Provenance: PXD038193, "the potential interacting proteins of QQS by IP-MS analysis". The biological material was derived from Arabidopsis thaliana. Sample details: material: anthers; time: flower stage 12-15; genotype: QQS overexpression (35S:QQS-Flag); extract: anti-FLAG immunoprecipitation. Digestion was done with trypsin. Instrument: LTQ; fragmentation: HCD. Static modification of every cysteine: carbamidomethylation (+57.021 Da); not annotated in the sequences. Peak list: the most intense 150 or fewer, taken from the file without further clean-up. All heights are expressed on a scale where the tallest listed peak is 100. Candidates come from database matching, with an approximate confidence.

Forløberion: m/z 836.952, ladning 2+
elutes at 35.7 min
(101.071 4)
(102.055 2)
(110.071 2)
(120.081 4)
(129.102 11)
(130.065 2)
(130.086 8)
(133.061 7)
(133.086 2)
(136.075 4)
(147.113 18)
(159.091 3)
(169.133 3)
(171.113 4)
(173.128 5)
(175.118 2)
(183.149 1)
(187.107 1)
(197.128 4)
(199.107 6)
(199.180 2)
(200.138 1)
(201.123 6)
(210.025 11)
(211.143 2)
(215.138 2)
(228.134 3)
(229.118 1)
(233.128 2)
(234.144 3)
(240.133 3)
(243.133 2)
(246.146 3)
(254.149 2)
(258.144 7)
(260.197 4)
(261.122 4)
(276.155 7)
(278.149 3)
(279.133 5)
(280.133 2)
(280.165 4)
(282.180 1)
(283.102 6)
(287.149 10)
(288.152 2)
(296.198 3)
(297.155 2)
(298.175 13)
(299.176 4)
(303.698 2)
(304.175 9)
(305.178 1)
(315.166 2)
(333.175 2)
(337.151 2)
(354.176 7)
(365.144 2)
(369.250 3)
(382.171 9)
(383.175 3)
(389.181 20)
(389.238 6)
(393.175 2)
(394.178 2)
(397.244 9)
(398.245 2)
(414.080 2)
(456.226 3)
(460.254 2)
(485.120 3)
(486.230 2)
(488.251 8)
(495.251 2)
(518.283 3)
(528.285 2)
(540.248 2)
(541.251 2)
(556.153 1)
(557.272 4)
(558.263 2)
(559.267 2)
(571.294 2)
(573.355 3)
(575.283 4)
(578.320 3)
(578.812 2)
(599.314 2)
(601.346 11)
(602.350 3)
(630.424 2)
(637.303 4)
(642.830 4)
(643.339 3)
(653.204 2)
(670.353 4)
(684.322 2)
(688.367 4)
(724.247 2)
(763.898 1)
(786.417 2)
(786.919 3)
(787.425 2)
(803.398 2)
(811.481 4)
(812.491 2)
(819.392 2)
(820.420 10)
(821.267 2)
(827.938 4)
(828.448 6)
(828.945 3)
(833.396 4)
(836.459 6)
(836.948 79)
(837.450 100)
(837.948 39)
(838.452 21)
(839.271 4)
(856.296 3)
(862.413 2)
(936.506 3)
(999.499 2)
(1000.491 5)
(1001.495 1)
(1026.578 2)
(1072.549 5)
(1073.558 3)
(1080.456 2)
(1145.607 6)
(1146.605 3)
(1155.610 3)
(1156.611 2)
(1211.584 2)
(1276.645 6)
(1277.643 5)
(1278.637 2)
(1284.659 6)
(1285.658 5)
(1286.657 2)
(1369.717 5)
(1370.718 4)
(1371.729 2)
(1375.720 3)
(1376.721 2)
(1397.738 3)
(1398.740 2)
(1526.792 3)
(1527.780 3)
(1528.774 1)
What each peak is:
ion	m/z
y1	147.113
y2	276.155
y3	389.238
y4	518.283
y7	862.413
y8(2+)	488.251
y9	1072.549
y12	1369.717
b2	304.175
b5	601.346
b7	811.481
b9	1026.578
b10	1155.610
b11	1284.659
b11(2+)	642.830
b12	1397.738
b13	1526.792
b13(2+)	763.898
y1-H2O	129.102
y1-NH3	130.086
y2-H2O	258.144
b2-NH3	287.149
b7-H2O(2+)	397.244
precursor-H2O(2+)	827.938
precursor(2+)	836.948
PSI-H2O internal	280.165
PSI internal	298.175
PLSQEE internal	684.322
Imm-Q	101.071
Imm-E	102.055
Imm-F	120.081
b2-NH3+i	288.152
PSI internal+i	299.176
b2+i	305.178
b5+i	602.350
b7+i	812.491
precursor(2+)+i	837.450
precursor(2+)+2i	837.948
precursor(2+)+3i	838.452
y9+i	1073.558
b10+i	1156.611
b11+i	1285.658
b11+2i	1286.657
y12+i	1370.718
y12+2i	1371.729
b12+i	1398.740
Match: FRPSIPLSQEELEK (confidence 99%)
Mods: none | Molecular formula: C75H121N19O24 | Theoretical neutral mass: 1671.8832 Da | Backbone bonds with an ion: 9 of 13 | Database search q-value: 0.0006 | Neutral mass: 1671.889 Da | Residues whose order the peaks leave open: F1-R2, P3-I5, S8-Q9